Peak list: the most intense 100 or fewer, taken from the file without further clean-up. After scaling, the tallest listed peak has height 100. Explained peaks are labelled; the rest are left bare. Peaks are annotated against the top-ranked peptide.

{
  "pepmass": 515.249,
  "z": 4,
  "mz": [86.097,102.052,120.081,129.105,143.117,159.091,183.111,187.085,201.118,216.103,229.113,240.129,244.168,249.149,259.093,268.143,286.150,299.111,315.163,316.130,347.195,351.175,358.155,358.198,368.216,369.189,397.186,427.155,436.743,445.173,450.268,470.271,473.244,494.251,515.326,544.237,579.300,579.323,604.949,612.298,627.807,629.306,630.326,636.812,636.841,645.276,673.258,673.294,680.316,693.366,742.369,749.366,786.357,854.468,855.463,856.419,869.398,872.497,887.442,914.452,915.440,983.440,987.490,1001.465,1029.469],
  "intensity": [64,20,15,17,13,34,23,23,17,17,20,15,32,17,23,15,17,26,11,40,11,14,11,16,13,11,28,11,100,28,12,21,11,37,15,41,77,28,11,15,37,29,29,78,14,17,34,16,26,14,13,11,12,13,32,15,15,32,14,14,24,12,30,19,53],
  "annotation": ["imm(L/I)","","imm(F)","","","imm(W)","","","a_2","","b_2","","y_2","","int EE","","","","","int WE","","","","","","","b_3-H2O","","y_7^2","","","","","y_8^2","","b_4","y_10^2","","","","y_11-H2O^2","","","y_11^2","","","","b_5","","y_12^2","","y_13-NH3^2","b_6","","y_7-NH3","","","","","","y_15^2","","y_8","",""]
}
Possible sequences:
* EVWEELDGLDPNRFNPK, 0.99
Modifications: none
Explained intensity: 50%
Bonds covered: 8 of 16
Source protein: Nucleobindin-1 (NUCB1, Q02818)
Location: 230-246
Organism: Homo sapiens

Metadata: Sample from Homo sapiens. The digest was prepared with trypsin. Spectra from TripleTOF 5600.